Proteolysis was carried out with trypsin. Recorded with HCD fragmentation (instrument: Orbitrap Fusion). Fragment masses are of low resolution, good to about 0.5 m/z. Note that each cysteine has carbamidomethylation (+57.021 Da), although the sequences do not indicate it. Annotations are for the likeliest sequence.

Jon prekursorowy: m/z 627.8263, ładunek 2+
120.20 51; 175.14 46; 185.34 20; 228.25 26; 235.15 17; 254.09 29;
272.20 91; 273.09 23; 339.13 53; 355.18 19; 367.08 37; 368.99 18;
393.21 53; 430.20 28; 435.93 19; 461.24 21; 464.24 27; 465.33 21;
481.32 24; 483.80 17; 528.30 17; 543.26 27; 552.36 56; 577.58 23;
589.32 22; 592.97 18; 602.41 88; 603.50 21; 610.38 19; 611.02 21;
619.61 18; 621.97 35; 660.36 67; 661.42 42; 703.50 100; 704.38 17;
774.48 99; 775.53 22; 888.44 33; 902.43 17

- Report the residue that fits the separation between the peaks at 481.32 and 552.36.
  Gap 71.04: alanine (A), residue mass 71.04.

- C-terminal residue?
  Arginine (R)

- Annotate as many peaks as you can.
  703.50 y7
774.48 y8
602.41 y6
552.36 b6
175.14 y1
888.44 y9
254.09 b3
430.20 y4
464.24 b5-NH3
228.25 y2-H2O
481.32 b5
775.53 y8+i
603.50 y6+i
435.93 y9-H2O(2+)
704.38 y7+i
528.30 y5-NH3

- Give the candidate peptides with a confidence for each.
  [-17.0265]-QAALNATGDAIAR (99%)

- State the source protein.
  Acetyl-coenzyme A carboxylase carboxyl transferase subunit alpha (accA, A0A1S1P006), residues 280 to 292.